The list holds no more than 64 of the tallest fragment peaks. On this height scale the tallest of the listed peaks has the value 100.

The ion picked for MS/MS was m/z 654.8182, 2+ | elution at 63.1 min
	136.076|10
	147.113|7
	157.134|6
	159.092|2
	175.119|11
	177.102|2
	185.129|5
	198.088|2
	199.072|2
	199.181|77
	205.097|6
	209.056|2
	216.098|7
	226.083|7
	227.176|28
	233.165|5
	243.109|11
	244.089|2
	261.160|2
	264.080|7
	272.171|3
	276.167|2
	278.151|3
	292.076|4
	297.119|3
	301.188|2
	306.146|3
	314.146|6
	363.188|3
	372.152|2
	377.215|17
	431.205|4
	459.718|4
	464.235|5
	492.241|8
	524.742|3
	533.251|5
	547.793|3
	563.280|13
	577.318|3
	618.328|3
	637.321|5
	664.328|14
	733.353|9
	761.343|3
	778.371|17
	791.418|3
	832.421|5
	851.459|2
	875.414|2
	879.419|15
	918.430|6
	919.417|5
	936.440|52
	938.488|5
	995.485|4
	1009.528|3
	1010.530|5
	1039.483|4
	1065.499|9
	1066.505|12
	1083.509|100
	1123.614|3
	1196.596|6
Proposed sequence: NQAYVN[Deamidated]GEWVK
Chance of being right: 80%
Competing matches: none
Interpreted peaks:
147.113	y1
618.328	y5
733.353	y6
832.421	y7
995.485	y8
243.109	b2
314.146	b3
226.083	b2-NH3
297.119	b3-NH3
136.076	Y immonium
159.092	W immonium

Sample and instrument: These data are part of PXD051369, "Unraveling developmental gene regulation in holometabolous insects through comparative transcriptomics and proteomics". The origin of the sample is Bombyx mori. Sample conditions: material: whole animal; time: egg, freshly laid (white); stage: egg. Peptides were produced with trypsin as the protease. The instrument was Orbitrap Exploris 480, and the fragmentation method was HCD.